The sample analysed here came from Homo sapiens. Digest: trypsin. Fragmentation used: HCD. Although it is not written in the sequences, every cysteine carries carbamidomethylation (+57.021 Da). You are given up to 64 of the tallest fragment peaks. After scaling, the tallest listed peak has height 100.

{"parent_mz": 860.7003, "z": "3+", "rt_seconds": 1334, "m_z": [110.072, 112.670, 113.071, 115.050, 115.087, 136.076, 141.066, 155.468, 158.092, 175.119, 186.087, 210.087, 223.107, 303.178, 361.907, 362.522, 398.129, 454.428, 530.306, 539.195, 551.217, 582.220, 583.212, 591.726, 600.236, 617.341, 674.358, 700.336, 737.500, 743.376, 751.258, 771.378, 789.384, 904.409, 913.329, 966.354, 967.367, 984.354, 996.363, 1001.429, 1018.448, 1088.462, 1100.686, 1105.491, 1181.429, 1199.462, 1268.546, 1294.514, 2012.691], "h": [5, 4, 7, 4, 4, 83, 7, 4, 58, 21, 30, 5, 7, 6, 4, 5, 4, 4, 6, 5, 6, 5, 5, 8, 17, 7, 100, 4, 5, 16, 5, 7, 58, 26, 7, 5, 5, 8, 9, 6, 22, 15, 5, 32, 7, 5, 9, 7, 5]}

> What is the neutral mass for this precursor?
From (m/z − 1.00728) × 3 we get 2579.079 Da.

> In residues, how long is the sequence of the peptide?
Number of residues: 23.

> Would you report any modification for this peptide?
Yes, it bears deamidation on N17.

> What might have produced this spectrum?
NASEDNHSENTLYSNDN(deam)GSNLQR
Match confidence: very strong
Alternatives: none found

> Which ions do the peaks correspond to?
immonium H 110.072 | immonium Y 136.076 | a2 158.092 | y1 175.119 | b2 186.087 | y2 303.178 | y4 530.306 | b11-NH3^2 591.726 | b11^2 600.236 | y5 617.341 | y6 674.358 | b7-NH3 751.258 | y7-H2O 771.378 | y7 789.384 | y8 904.409 | b9-H2O 966.354 | b9 984.354 | y9-NH3 1001.429 | y9 1018.448 | y10-NH3 1088.462 | y10 1105.491 | b11-H2O 1181.429 | b11 1199.462 | y11 1268.546 | b12-H2O 1294.514

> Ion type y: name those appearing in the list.
y1, y2, y4, y5, y6, y7, y8, y9, y10 and y11.

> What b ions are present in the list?
b2, b9 and b11.